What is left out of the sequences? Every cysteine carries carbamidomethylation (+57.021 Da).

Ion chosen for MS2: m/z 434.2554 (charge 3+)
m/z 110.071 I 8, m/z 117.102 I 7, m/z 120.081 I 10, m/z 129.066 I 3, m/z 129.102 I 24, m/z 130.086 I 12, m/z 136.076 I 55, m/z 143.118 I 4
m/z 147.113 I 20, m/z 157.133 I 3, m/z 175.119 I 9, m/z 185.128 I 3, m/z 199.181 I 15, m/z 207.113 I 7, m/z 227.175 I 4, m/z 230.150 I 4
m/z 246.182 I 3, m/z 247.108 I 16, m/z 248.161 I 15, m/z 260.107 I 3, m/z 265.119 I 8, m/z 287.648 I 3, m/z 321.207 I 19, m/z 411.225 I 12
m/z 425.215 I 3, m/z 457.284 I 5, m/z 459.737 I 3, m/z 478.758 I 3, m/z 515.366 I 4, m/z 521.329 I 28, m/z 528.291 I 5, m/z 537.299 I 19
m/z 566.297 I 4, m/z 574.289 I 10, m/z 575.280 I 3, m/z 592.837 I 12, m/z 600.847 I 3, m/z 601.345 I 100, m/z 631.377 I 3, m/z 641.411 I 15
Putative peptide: VCARGEIIRVK (0.99)
Monoisotopic mass: 1299.7445 Da; Precursor mass error: -0.1 ppm; Explained intensity: 43%; Bonds covered: 5 of 10; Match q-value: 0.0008; Precursor neutral mass: 1299.744 Da; Stretches of unproven order: A3-I7, I8-R9
Assignments:
601.35,y10^2+
521.33,y9^2+
129.10,y1-H2O
147.11,y1
130.09,y1-NH3
592.84,y10-NH3^2+
528.29,b9^2+
515.37,y4
260.11,b2
246.18,y2

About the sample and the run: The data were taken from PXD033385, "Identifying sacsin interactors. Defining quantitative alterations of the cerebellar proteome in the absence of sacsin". Organisms in this study: Homo sapiens and Mus musculus. Digestion enzyme: trypsin. Fragmentation used: HCD.